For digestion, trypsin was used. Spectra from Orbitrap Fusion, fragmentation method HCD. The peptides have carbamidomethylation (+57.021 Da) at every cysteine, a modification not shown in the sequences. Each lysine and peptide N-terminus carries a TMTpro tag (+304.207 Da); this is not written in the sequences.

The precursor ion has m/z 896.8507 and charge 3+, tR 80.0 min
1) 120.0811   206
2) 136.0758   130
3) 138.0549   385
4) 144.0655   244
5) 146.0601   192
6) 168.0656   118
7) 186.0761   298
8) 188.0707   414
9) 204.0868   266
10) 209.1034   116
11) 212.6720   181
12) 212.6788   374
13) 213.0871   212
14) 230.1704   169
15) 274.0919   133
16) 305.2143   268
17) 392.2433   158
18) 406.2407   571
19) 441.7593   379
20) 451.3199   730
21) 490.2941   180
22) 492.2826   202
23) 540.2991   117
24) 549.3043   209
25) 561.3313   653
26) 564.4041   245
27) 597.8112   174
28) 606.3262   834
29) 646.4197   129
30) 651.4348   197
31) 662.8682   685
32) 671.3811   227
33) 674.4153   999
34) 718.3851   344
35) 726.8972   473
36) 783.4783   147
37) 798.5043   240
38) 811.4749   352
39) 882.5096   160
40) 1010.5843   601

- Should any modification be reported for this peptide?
  No modification to report.

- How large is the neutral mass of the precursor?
  Take the m/z, subtract 1.00728, multiply what remains by 3, and you get 2687.530 Da.

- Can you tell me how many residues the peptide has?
  19 residues long.

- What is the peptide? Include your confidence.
  ANALHATNNLQIIPDFSLK 0.99

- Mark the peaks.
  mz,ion
674.4153,b4
606.3262,b9++
451.3199,y1
662.8682,b10++
561.3313,b3
1010.5843,y6
406.2407,b5++
726.8972,b11++
441.7593,b6++
811.4749,b5
718.3851,b11-NH3++
305.2143,whole tag
564.4041,y2
798.5043,y4
213.0871,internal PD
549.3043,b8++
120.0811,F immonium
492.2826,b7++
651.4348,y3
490.2941,b2
597.8112,b9-NH3++
882.5096,b6
783.4783,a5
646.4197,a4
540.2991,b8-H2O++
209.1034,internal HA

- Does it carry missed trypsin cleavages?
  None were missed.

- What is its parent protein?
  Ankyrin repeat and FYVE domain containing 1 (Ankfy1, A0A8I5Y6Q8), residues 577 to 595; the same sequence is also encoded elsewhere (other genes: 1).

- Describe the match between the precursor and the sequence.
  The calculated m/z equals 896.8491; accordingly, the error equals +1.7 ppm.